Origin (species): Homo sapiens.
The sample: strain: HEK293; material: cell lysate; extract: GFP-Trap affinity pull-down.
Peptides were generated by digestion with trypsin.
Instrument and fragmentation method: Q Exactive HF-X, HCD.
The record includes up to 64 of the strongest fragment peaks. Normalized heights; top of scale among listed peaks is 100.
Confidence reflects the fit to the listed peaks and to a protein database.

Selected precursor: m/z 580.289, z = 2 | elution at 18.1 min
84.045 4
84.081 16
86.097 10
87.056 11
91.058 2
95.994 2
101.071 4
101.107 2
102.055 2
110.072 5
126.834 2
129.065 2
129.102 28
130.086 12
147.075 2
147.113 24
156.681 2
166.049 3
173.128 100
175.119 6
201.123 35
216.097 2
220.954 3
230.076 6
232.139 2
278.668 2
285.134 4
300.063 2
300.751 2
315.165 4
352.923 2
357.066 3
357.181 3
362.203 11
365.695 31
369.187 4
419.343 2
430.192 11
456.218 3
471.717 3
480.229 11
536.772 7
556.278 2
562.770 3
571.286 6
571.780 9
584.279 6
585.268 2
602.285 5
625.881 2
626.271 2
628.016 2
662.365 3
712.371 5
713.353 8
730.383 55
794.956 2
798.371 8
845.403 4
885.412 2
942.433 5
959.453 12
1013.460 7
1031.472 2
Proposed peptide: SLNDPRDSQK
Certainty: 99%
Alternatives: -
PTMs: none
Explained intensity: 86%
Bond coverage: 7 of 9
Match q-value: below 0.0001
Taxon: Homo sapiens
Residues the ladder does not order: P5-D7
Marked peaks: 147.113 -> y1 | 362.203 -> y3 | 730.383 -> y6 | 365.695 -> y6++ | 845.403 -> y7 | 959.453 -> y8 | 480.229 -> y8++ | 536.772 -> y9++ | 201.123 -> b2 | 315.165 -> b3 | 430.192 -> b4 | 798.371 -> b7 | 885.412 -> b8 | 1013.460 -> b9 | 129.102 -> y1-H2O | 130.086 -> y1-NH3 | 712.371 -> y6-H2O | 713.353 -> y6-NH3 | 357.181 -> y6-NH3++ | 942.433 -> y8-NH3 | 471.717 -> y8-NH3++ | 173.128 -> a2 | 571.286 -> precursor-H2O++ | 571.780 -> precursor-NH3++ | 216.097 -> int SQ | 230.076 -> int ND | 369.187 -> int DPR | 456.218 -> int PRDS | 584.279 -> int PRDSQ | 84.045 -> imm. Q-NH3 | 84.081 -> imm. K-NH3 | 86.097 -> imm. L/I | 87.056 -> imm. N | 101.071 -> imm. Q | 101.107 -> imm. K